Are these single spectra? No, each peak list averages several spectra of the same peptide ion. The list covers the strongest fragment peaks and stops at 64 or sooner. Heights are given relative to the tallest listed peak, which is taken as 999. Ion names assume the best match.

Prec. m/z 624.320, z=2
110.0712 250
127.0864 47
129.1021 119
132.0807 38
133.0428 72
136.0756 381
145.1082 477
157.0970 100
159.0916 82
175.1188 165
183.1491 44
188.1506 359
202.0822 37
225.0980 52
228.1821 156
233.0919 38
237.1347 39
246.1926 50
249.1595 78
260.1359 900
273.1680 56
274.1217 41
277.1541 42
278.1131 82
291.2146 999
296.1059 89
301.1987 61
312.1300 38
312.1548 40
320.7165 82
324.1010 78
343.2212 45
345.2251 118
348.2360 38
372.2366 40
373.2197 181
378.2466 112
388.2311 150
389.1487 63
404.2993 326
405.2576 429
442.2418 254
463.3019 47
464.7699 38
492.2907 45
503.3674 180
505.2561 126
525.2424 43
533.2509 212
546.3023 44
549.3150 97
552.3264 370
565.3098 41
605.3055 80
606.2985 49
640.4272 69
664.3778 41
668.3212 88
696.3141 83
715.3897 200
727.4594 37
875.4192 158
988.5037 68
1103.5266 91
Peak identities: imm C(cam) (133.0428), imm Y (136.0756), whole tag (145.1082), b1 (260.1359), int IC[Carbamidomethyl] (274.1217), y1 (291.2146), int C[Carbamidomethyl]Y-CO (296.1059), int C[Carbamidomethyl]Y (324.1010), a2 (345.2251), b2 (373.2197), y2-NH3 (388.2311), y2 (405.2576), a3 (505.2561), b3 (533.2509), y3 (552.3264), a4 (668.3212), b4 (696.3141), y4 (715.3897), y5 (875.4192), y6 (988.5037)
Leading candidate: [iTRAQ4plex]-DIC[Carbamidomethyl]YFNK[iTRAQ4plex], 99%
Mods: an iTRAQ 4-plex tag on the N-terminus, carbamidomethylation on C3 and an iTRAQ 4-plex tag on K7
Monoisotopic mass: 1246.6260 Da
Matched intensity: 58%
Bond coverage: 6 of 6

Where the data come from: Sample: Plasmodium falciparum. Fragmentation by HCD.